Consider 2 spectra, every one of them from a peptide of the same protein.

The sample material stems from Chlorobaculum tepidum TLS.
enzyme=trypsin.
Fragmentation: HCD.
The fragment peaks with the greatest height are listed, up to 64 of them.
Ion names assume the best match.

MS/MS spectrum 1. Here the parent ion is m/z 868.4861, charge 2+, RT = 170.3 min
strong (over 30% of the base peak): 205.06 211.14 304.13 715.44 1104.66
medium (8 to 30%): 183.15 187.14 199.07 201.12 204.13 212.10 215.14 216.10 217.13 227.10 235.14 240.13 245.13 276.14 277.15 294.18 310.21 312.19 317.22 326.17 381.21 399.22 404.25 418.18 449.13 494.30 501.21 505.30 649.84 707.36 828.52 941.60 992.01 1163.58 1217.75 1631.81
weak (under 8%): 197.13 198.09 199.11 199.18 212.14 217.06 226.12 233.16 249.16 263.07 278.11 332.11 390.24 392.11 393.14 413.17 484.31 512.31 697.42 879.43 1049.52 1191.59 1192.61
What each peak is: 204.13 [y_2+], 317.22 [y_3+], 404.25 [y_4+], 505.30 [y_5+], 715.44 [y_7+], 828.52 [y_8+], 941.60 [y_9+], 1104.66 [y_10+], 1217.75 [y_11+], 205.06 [b_2+], 304.13 [b_3+], 418.18 [b_4+], 697.42 [y_7-H2O+], 240.13 [b_3-CH4SO+], 501.21 [b_5-H2O+], 276.14 [a_3+], 183.15 [int. LP-CO], 187.14 [int. TL-CO], 197.13 [int. TL-H2O], 198.09 [int. NT-H2O], 201.12 [int. SI], 211.14 [int. LP], 215.14 [int. TL], 216.10 [int. NT], 249.16 [int. LY-CO], 277.15 [int. LY], 294.18 [int. PLT-H2O], 312.19 [int. PLT], 390.24 [int. LYL], 399.22 [int. PLTS], 512.31 [int. PLTSI]
Candidates: {"M(ox)GVNTLYLLPLTSIGK": 0.99}

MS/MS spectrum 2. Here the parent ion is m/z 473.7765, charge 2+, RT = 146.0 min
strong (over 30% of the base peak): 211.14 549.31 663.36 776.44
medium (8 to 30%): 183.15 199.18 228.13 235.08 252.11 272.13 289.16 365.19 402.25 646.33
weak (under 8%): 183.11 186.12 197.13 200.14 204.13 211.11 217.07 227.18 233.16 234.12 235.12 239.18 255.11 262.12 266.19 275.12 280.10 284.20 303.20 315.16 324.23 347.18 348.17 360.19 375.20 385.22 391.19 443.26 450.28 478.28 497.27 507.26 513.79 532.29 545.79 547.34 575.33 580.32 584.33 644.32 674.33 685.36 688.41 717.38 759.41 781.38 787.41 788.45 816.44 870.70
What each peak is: 289.16 [y_2+], 402.25 [y_3+], 549.31 [y_4+], 663.36 [y_5+], 776.44 [y_6+], 284.20 [b_3+], 272.13 [y_2-NH3+], 385.22 [y_3-NH3+], 532.29 [y_4-NH3+], 646.33 [y_5-NH3+], 759.41 [y_6-NH3+], 266.19 [b_3-H2O+], 200.14 [int. LN-CO], 228.13 [int. LN], 234.12 [int. NF-CO], 262.12 [int. NF], 375.20 [int. LNF]
Candidates: {"GLLNFLNR": 0.99}
Apparently also in the isolation window: ILNHPLIPLVHHGM(ox)VGK/4 at m/z 473.52, with 204.13 [y_2+], 227.18 [b_2+], 303.20 [y_3+], 478.28 [b_4+], 507.26 [y_5+], 575.33 [b_5+], 644.32 [y_6+], 688.41 [b_6+], 781.38 [y_7+]

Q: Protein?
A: Alpha-amylase family protein (CT0977, Q8KDR8).

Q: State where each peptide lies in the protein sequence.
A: MGVNTLYLLPLTSIGK (86-101), GLLNFLNR (387-394).

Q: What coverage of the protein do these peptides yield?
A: Residue count: 24 covered of 602 total (4%).